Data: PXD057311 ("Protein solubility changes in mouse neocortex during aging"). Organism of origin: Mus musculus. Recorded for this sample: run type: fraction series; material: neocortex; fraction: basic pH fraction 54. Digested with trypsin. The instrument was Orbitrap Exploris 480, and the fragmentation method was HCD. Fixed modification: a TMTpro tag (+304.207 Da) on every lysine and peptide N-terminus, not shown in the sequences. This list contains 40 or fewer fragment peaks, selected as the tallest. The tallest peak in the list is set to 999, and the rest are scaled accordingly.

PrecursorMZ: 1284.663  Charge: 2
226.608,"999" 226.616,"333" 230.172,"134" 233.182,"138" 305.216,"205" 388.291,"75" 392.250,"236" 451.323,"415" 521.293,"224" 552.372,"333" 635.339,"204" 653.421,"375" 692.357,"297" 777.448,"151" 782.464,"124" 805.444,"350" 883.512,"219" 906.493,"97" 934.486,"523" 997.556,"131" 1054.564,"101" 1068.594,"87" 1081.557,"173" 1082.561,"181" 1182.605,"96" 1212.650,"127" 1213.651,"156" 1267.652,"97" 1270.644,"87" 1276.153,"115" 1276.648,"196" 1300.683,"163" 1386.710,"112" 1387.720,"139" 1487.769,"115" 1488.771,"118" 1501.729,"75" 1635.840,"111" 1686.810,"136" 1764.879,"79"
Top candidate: SENGLEFTSSGSANTETTK
Est. probability: 0.99
Modifications: only the fixed ones
Chemical formula: C95[13C]14H176N24[15N]4O42
Monoisotopic mass: 2567.2848 Da
Cleavages seen: 16 of 18
From protein: Non-selective voltage-gated ion channel VDAC1 (Vdac1, Q60932)
Location: 48-66
Organism: Mus musculus
Observed mass: 2567.311 Da
Interpreted peaks:
mz,ion
451.323,y1 +K
552.372,y2 +T
653.421,y3 +T
782.464,y4 +E
883.512,y5 +T
997.556,y6 +N
1068.594,y7 +A
1212.650,y9 +GS
1386.710,y11 +SS
1487.769,y12 +T
392.250,b1 +S
521.293,b2 +E
635.339,b3 +N
692.357,b4 +G
805.444,b5 +L
934.486,b6 +E
1081.557,b7 +F
1182.605,b8 +T
777.448,a5
906.493,a6
1276.153,precursor-NH3++
305.216,intact tag
1082.561,b7 iso1
1213.651,y9 iso1
1276.648,precursor-NH3++ iso1
1387.720,y11 iso1
1488.771,y12 iso1